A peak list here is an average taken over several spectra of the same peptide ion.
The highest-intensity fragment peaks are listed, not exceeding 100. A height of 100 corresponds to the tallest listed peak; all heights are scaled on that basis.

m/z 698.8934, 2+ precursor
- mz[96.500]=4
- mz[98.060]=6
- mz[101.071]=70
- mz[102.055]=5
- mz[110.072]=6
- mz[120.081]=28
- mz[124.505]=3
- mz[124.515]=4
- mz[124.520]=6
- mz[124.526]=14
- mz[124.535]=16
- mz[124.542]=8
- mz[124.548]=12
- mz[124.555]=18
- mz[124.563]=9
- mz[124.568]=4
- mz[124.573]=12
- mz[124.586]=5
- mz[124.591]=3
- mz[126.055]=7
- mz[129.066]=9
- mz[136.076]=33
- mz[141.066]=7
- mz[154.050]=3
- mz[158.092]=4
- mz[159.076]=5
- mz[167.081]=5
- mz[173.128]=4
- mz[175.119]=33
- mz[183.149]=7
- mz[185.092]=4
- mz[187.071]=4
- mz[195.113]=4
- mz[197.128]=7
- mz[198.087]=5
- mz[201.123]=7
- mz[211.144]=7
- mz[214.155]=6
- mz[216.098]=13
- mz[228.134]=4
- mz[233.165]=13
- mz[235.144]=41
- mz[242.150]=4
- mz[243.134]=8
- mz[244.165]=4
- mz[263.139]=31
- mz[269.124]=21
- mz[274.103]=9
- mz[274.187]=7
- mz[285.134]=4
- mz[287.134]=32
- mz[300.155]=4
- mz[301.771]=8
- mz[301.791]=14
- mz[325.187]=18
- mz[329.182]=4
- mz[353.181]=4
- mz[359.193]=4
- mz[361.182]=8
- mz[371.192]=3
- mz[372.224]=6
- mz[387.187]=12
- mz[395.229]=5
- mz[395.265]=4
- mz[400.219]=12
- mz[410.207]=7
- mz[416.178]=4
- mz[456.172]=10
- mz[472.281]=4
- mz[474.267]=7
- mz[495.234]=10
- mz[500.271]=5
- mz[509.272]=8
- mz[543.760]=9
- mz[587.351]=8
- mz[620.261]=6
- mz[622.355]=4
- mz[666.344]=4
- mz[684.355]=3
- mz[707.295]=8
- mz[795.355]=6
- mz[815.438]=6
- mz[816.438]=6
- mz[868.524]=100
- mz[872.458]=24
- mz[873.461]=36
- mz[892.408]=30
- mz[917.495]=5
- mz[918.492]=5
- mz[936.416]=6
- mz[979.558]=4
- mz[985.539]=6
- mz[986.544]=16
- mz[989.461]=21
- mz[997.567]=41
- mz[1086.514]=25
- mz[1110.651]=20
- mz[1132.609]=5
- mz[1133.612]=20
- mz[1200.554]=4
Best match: ASQIEPALLIADR
How sure: 0.99
Alternative assignments: none found
Formula: C61H105N17O20
Calculated monoisotopic mass: 1395.7722 Da
Peak identities: 175.119 = y1, 361.182 = y3, 474.267 = y4, 587.351 = y5, 868.524 = y8, 997.567 = y9, 1110.651 = y10, 159.076 = b2, 287.134 = b3, 400.219 = b4, 158.092 = y1-NH3, 979.558 = y9-H2O, 141.066 = b2-H2O, 269.124 = b3-H2O, 372.224 = a4, 300.155 = internal IAD, 329.182 = internal SQI, 353.181 = internal QIE-H2O, 371.192 = internal QIE, 395.265 = internal PALL, 101.071 = immonium Q, 102.055 = immonium E

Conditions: Organism(s): Escherichia coli. Spectra were acquired by HCD fragmentation.